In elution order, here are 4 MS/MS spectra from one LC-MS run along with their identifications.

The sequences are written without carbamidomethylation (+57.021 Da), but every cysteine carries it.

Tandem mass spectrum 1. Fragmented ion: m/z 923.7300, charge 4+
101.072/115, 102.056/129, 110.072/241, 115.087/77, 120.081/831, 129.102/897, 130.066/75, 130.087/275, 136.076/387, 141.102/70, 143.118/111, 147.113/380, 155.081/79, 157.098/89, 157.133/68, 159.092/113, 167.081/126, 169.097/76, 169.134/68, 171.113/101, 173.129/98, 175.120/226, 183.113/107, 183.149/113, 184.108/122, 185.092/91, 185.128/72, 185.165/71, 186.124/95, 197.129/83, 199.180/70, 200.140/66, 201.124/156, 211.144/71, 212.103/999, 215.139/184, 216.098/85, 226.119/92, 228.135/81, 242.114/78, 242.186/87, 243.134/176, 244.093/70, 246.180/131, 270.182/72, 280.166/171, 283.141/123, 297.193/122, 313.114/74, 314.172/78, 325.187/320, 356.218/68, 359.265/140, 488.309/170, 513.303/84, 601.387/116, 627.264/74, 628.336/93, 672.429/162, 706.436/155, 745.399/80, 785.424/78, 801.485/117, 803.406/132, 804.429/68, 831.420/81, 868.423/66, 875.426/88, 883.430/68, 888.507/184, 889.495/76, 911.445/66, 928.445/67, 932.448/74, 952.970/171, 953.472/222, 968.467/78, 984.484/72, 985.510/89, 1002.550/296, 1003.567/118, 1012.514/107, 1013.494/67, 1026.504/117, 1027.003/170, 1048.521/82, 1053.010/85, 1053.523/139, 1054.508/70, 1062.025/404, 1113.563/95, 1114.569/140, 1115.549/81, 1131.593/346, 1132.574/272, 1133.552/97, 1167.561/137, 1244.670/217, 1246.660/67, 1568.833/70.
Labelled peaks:
147.113  y1 +K
246.180  y2 +V
359.265  y3 +L
488.309  y4 +E
601.387  y5 +L
672.429  y6 +A
801.485  y7 +E
888.507  y8 +S
1002.550  y9 +N
1131.593  y10 +E
1244.670  y11 +L
1568.833  y14 +PNI
157.098  b2 +GV
270.182  b3 +I
513.303  b5 +KD
745.399  b14 2+
831.420  b16 2+ +GD
952.970  b19 2+ +EGG
1026.504  b20 2+ +F
1062.025  b21 2+ +A
1167.561  b23 2+ +PN
130.087  y1-NH3
985.510  y9-NH3
1113.563  y10-H2O
1114.569  y10-NH3
1053.010  b21-H2O 2+
1053.523  b21-NH3 2+
129.102  a2
242.186  a3
141.102  int. AP-CO
157.133  int. AL-CO
169.097  int. AP
184.108  int. PN-CO
185.128  int. AL
186.124  int. GK
200.140  int. NI-CO
212.103  int. PN
215.139  int. LE-CO
216.098  int. TN
228.135  int. NI
243.134  int. LE
244.093  int. EN
283.141  int. APN
314.172  int. EAL
325.187  int. PNI
356.218  int. ILE
102.056  imm. E
120.081  imm. F
136.076  imm. Y
953.472  b19 2+ M+1
1027.003  b20 2+ M+1
Sequence: GVIKDKYGKDATNVGDEGGFAPNILENSEALELVK picked at isotope +1 (0.85)
Cleavages seen: 20 of 34
Protein match: Gamma-enolase (ENO2, P09104)

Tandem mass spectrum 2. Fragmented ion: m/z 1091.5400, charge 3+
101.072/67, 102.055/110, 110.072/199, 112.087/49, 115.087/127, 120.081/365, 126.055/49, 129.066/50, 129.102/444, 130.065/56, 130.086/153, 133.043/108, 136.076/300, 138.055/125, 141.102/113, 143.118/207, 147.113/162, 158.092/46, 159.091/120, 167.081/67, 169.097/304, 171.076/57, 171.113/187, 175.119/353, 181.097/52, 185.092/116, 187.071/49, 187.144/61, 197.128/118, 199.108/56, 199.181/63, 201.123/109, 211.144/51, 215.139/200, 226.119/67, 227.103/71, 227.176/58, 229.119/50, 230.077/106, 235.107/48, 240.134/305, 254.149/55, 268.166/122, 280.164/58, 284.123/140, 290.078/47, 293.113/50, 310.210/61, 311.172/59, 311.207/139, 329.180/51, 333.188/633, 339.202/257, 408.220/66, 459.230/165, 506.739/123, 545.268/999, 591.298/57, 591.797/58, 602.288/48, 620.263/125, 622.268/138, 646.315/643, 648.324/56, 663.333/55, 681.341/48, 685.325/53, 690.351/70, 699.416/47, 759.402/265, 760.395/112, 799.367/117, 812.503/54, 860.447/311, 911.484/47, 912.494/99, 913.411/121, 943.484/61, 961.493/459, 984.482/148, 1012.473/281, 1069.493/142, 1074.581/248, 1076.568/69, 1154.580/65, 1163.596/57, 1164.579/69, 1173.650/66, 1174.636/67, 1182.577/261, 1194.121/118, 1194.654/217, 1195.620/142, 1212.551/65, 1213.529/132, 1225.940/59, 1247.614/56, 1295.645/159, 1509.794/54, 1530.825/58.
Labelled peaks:
175.119  y1 +R
333.188  y3 +TG
545.268  y5 +PD
646.315  y6 +T
759.402  y7 +L
860.447  y8 +T
961.493  y9 +T
1074.581  y10 +L
1173.650  y11 +V
459.230  b4
685.325  b6 +PE
799.367  b7 +N
913.411  b8 +N
1012.473  b9 +V
506.739  b9 2+
1069.493  b10 +G
1182.577  b11 +L
591.797  b11 2+
1509.794  b14 +ITL
158.092  y1-NH3
943.484  y9-H2O
1164.579  b11-H2O
690.351  b13-NH3 2+
984.482  a9
143.118  int. GL-CO
171.113  int. GL
181.097  int. TP-H2O
187.071  int. AN(+0.98)
187.144  int. IT-CO
197.128  int. IT-H2O
199.108  int. TP
199.181  int. LI-CO
201.123  int. EV-CO
215.139  int. IT
227.103  int. PE
227.176  int. LI
229.119  int. EV
290.078  int. CE
102.055  imm. E
112.087  imm. R-NH3
133.043  imm. C(cam)
Sequence: TRSNPENNVGLITLAN(+0.98)DCEVLTTLTPDTGR (0.95)
Mass error: -0.3 ppm
Cleavages seen: 17 of 29
Protein match: 26S proteasome non-ATPase regulatory subunit 4 (PSMD4, P55036)

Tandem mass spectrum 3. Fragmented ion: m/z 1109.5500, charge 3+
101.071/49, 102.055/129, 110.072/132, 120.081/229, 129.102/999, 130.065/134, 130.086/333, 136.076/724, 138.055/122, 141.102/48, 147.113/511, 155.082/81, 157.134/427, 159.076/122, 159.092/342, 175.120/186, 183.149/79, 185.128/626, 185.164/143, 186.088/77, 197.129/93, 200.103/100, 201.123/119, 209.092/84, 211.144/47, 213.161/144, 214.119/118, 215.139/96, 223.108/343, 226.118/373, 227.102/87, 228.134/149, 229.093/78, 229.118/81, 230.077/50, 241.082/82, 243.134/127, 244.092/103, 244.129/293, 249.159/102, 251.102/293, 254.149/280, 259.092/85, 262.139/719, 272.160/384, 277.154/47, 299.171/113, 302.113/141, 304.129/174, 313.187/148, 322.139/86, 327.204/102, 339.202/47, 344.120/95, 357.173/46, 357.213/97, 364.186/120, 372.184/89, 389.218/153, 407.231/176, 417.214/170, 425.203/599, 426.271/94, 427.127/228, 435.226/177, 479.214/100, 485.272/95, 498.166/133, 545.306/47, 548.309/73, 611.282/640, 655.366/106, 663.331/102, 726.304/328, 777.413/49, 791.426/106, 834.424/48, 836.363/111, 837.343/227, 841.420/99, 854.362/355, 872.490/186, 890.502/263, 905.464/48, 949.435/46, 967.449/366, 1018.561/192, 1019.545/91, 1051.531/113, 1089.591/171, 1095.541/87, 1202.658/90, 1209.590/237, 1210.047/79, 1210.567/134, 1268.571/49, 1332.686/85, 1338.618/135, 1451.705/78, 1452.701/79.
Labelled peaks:
147.113  y1 +K
262.139  y2 +D
425.203  y3 +Y
611.282  y4 +W
726.304  y5 +D
854.362  y6 +Q
967.449  y7 +I
1095.541  y8 +K
1209.590  y9 +N
1338.618  y10 +E
1451.705  y11 +L
185.128  b2 +LA
272.160  b3 +S
435.226  b4 +Y
548.309  b5 +L
663.331  b6 +D
791.426  b7 +K
890.502  b8 +V
1018.561  b9 +Q
1089.591  b10 +A
545.306  b10 2+
1202.658  b11 +L
129.102  y1-H2O
130.086  y1-NH3
244.129  y2-H2O
836.363  y6-H2O
837.343  y6-NH3
949.435  y7-H2O
1210.047  y20-NH3 2+
254.149  b3-H2O
417.214  b4-H2O
872.490  b8-H2O
157.134  a2
407.231  a4
159.076  int. AS
186.088  int. AN
200.103  int. QA
201.123  int. LD-CO
215.139  int. LE-CO
223.108  int. SY-CO
228.134  int. VQ
229.093  int. NN
229.118  int. LD
230.077  int. ND
241.082  int. EE-H2O
243.134  int. LE
244.092  int. EN
249.159  int. YL-CO
251.102  int. SY
259.092  int. EE
277.154  int. YL
299.171  int. VQA
302.113  int. DW
304.129  int. ASY-H2O
313.187  int. QAL
322.139  int. ASY
344.120  int. NND
357.173  int. LEN
357.213  int. LDK
364.186  int. SYL
372.184  int. ENK
479.214  int. SYLD
485.272  int. LENK
101.071  imm. Q
102.055  imm. E
136.076  imm. Y
159.092  imm. W
1452.701  y11 M+1
Sequence: LASYLDKVQALEEANNDLENKIQDWYDK picked at isotope +1 (0.85)
Cleavages seen: 21 of 27
Protein match: Keratin, type I cytoskeletal 9 (KRT9, P35527)

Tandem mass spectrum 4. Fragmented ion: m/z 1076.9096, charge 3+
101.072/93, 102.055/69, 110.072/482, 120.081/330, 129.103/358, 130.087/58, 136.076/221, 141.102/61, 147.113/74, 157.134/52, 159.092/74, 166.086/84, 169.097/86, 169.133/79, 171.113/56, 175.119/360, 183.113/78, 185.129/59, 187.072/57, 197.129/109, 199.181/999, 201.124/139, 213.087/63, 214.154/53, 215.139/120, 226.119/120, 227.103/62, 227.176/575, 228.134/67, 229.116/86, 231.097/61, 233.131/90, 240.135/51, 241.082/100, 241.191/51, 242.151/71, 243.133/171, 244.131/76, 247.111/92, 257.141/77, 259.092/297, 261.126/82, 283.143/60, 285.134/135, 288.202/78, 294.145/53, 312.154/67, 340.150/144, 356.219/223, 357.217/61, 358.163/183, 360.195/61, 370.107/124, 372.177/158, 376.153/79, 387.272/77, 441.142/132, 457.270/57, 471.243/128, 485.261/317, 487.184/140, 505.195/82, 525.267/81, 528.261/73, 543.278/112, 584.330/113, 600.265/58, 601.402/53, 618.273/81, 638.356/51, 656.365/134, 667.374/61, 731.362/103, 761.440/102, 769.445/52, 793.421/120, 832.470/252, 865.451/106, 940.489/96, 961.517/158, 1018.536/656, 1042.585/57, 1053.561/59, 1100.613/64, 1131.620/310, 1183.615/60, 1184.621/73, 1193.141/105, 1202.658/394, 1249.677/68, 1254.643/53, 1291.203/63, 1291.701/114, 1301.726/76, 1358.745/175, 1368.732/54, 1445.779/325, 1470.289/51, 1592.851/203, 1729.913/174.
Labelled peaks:
175.119  y1 +R
288.202  y2 +L
387.272  y3 +V
601.402  y5 +TI
761.440  y6 +C
832.470  y7 +A
961.517  y8 +E
1018.536  y9 +G
1131.620  y10 +L
1202.658  y11 +A
1301.726  y12 +V
1358.745  y13 +G
1445.779  y14 +S
1592.851  y15 +F
1729.913  y16 +H
865.451  y16 2+
1042.585  y19 2+ +KLI
1193.141  y22 2+ +GED
1249.677  y23 2+ +I
227.176  b2 +LI
356.219  b3 +E
485.261  b4 +E
584.330  b5 +V
731.362  b6 +M(+15.99)
1184.621  y22-NH3 2+
199.181  a2
157.134  int. AL-CO
171.113  int. IG
185.129  int. AL
187.072  int. GE
197.129  int. TI-H2O
201.124  int. EV-CO
215.139  int. TI
228.134  int. GVA
229.116  int. EV
231.097  int. EE-CO
233.131  int. M(+15.99)I-CO
241.082  int. EE-H2O
242.151  int. ALG
243.133  int. IE
244.131  int. DK
247.111  int. VM(+15.99)
257.141  int. HF-CO
259.092  int. EE
261.126  int. M(+15.99)I
285.134  int. HF
340.150  int. EEV-H2O
358.163  int. EEV
360.195  int. VM(+15.99)I
372.177  int. IEE
376.153  int. EVM(+15.99)
471.243  int. IEEV
505.195  int. EEVM(+15.99)
102.055  imm. E
110.072  imm. H
120.081  imm. F
Sequence: LIEEVM(+15.99)IGEDKLIHFSGVALGEACTIVLR (0.99)
Mass error: +4.2 ppm
Cleavages seen: 22 of 28
Protein match: T-complex protein 1 subunit beta (CCT2, P78371)

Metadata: Organism of origin: Homo sapiens. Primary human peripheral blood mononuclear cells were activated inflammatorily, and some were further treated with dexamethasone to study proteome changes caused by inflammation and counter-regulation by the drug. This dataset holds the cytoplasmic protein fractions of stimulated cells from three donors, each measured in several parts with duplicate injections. Experimental condition: material: peripheral blood mononuclear cells; treatment: inflammatory stimulation; extract: cytoplasmic protein fraction; method: Q Exactive, shotgun LC-MS/MS. Peptides were produced with trypsin as the protease. The technique used to fragment the peptides was HCD.